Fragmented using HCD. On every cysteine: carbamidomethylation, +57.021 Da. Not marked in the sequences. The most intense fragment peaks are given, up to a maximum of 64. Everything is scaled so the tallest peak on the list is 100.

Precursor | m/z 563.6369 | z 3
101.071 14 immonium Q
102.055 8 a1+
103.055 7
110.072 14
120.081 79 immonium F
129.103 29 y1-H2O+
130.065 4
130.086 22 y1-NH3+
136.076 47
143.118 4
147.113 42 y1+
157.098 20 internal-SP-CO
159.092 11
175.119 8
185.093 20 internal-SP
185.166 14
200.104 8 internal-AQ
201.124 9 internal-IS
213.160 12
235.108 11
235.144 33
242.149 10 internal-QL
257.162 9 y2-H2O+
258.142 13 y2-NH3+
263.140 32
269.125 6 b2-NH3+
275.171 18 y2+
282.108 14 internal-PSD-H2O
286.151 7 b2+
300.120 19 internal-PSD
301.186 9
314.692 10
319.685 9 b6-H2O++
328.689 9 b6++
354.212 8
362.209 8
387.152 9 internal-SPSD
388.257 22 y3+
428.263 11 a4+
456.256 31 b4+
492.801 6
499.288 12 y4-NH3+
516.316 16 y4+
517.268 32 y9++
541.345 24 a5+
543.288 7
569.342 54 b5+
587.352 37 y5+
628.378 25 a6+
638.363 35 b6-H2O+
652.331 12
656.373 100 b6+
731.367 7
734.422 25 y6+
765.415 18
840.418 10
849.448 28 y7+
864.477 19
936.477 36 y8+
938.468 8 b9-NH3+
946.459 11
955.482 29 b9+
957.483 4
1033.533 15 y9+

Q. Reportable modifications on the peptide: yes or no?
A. No modification to report.

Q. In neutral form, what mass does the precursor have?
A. Mass (neutral) 1687.889 Da, computed as (m/z − 1.00728) × 3.

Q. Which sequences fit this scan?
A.
1. ERGLISPSDFAQLQK, probability 0.99

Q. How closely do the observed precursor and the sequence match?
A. Calculation gives m/z 563.6371, hence an error of -0.3 ppm.